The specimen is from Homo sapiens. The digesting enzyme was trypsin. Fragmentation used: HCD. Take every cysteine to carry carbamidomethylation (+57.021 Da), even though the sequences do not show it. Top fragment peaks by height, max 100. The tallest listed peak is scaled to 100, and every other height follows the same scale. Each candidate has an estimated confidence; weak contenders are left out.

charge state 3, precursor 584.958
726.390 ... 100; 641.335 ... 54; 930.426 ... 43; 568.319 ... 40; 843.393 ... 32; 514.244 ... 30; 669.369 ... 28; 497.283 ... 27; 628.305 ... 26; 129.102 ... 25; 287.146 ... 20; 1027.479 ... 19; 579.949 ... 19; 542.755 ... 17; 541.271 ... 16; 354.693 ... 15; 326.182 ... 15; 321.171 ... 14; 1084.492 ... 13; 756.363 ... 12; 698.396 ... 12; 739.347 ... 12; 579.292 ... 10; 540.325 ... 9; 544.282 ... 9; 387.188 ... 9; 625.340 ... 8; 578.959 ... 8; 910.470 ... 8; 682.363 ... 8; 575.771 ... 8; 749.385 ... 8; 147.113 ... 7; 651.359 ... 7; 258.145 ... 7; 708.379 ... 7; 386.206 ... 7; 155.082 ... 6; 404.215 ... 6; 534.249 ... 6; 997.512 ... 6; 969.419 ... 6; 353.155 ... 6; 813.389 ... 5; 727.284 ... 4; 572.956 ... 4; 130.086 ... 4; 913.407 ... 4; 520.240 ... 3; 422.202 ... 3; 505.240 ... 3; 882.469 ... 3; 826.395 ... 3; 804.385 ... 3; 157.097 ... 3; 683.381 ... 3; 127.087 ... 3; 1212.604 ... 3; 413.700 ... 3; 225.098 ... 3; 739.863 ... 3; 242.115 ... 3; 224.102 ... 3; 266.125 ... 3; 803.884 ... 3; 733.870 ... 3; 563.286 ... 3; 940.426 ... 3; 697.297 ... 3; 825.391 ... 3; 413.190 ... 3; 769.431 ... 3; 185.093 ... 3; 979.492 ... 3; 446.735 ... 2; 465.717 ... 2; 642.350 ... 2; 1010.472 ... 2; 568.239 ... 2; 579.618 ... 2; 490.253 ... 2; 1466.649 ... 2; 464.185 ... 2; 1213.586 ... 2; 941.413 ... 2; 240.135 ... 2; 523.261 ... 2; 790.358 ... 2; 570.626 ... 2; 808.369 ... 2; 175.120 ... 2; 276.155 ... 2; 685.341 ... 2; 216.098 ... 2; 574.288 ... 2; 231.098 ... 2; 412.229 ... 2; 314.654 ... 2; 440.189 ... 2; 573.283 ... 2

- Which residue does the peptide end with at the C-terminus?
  Lysine (K)

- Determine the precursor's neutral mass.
  Take the m/z, subtract 1.00728, multiply what remains by 3, and you get 1751.852 Da.

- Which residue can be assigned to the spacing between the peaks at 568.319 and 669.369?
  Subtraction gives 101.050, which matches the residue mass of threonine (T) (101.048).

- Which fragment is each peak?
  internal-GP-CO 127.087
y1-H2O 129.102
y1-NH3 130.086
y1 147.113
internal-GP 155.082
internal-PS-CO 157.097
internal-PS 185.093
internal-SQ 216.098
internal-GPS-H2O 224.102
internal-SH 225.098
internal-GPS 242.115
y2-H2O 258.145
internal-HQ 266.125
y2 276.155
b2 287.146
y5(2+) 314.654
b6-H2O(2+) 326.182
internal-QSH 353.155
b7-H2O(2+) 354.693
y3-H2O 386.206
y3-NH3 387.188
y3 404.215
b8(2+) 412.229
y7-H2O(2+) 413.190
y7(2+) 422.202
internal-SQSH 440.189
b9-H2O(2+) 446.735
y8(2+) 465.717
b10-H2O(2+) 490.253
b4 497.283
y9-H2O(2+) 505.240
y9(2+) 514.244
y4-H2O 523.261
y10-NH3(2+) 534.249
a5 540.325
y4 541.271
y10(2+) 542.755
b11(2+) 563.286
b5 568.319
parent-H2O(3+) 578.959
parent-NH3(3+) 579.292
y5 628.305
b6-H2O 651.359
b6 669.369
y13(2+) 685.341
a7 698.396
b7-H2O 708.379
b7 726.390
y14(2+) 733.870
y6 756.363
b15(2+) 803.884
b15(2+)+i 804.385
y7-H2O 825.391
y7 843.393
b9 910.470
y8-NH3 913.407
y8 930.426
b10-H2O 979.492
b10 997.512
y9 1027.479
y10 1084.492
b12 1212.604

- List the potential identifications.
  [Carbamyl]-SRPLATGPSSQSHQEK
Est. probability: 99%
Other contenders: none in contention

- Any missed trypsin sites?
  Zero.

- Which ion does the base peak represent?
  m/z 726.390 is assigned as b7, that is, the first 7 residues (SRPLATG), charge 1+.

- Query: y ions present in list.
  y1, y2, y3, y4, y5, y6, y7, y8, y9, y10, y13 and y14.

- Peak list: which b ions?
  b2, b4, b5, b6, b7, b8, b9, b10, b11, b12 and b15.